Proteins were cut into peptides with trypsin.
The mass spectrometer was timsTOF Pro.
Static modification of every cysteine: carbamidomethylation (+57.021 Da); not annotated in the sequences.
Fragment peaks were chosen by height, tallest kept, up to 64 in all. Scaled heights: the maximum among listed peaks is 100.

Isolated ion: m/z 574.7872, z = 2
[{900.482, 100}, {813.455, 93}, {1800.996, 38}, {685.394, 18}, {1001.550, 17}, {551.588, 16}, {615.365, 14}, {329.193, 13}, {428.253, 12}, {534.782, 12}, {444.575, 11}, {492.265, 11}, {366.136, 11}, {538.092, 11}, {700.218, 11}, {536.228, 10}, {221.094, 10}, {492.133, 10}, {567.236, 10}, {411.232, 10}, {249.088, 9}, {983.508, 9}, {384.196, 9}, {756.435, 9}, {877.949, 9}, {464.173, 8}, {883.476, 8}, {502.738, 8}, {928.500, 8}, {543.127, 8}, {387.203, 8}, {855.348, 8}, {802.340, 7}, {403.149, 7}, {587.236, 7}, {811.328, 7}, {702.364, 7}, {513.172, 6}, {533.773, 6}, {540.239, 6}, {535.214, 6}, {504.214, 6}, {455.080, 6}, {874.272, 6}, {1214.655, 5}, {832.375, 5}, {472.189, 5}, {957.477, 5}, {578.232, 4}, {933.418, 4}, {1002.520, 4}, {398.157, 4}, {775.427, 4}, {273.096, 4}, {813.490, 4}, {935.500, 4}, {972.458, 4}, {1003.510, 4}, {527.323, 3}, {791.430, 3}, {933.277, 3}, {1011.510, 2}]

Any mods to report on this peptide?
Affirmative: oxidation on M1.

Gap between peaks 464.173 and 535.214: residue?
Delta = 71.041; match: alanine (A) (residue mass 71.037).

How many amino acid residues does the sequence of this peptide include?
It contains 12 residues.

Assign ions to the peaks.
y3 at 329.193; y4 at 428.253; y5 at 527.323; y7 at 685.394; y8 at 756.435; y9 at 813.455; y10 at 900.482; y11 at 1001.550; b2 at 249.088; b5 at 464.173; b6 at 535.214; y4-17 at 411.232; y10-17 at 883.476; y11-18 at 983.508; y11-18^2+ at 492.265; a2 at 221.094

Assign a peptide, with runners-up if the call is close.
M[+15.9949]TSGAASVVGPR
Estimated confidence: 0.99